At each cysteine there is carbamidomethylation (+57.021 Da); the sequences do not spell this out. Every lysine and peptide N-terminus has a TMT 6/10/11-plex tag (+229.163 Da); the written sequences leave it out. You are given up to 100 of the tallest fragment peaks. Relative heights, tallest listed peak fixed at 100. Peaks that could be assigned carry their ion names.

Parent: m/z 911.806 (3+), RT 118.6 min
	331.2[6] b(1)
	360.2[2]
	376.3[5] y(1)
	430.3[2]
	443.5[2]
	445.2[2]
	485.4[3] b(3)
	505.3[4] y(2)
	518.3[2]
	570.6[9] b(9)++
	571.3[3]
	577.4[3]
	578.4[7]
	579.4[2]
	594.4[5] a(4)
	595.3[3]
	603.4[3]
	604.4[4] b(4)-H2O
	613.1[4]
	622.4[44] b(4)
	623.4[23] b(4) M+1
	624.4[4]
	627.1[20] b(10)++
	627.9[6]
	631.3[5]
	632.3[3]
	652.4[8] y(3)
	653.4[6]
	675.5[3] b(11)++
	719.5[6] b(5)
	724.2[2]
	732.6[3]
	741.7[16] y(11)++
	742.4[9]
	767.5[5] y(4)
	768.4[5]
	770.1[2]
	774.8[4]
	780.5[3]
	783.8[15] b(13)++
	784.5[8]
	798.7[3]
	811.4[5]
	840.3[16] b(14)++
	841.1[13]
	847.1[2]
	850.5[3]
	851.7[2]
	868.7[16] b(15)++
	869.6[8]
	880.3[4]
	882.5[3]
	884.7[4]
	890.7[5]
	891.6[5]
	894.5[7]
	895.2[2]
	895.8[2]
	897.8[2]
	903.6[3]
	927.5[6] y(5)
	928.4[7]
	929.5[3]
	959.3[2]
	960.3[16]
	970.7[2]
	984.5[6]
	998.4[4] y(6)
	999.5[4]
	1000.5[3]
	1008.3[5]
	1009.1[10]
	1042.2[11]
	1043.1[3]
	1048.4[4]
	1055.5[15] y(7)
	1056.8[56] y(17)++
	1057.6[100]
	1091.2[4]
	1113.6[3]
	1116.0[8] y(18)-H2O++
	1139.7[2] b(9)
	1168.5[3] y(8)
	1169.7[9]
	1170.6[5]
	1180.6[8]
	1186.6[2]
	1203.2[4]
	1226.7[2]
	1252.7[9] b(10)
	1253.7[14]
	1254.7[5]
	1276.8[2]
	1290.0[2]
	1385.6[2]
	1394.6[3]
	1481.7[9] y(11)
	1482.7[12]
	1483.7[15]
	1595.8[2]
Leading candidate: TPGHPPPPEIPSELGACDFEK
ID confidence: 99%
Matched intensity: 42% | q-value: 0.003 | Protein match: Golgi-specific brefeldin A-resistance guanine nucleotide exchange factor 1 (GBF1, Q92538) | Taxon: Homo sapiens | Observed mass: 2732.396 Da

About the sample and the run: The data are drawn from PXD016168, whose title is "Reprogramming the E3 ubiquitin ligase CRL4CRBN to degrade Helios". The sample material stems from Homo sapiens. Sample conditions: run type: fraction series; strain: Jurkat; material: cells; health: T-cell acute lymphoblastic leukemia cell line; time: 4 hours; tmt channels: vehicle (DMSO) x3, ALV1 1 µM, ALV2 1 µM; fraction: 9. Proteins were proteolysed with trypsin. The peptide ions were fragmented by CID; the mass spectrometer was Orbitrap Fusion Lumos. Expect fragment mass errors of up to 0.5 m/z.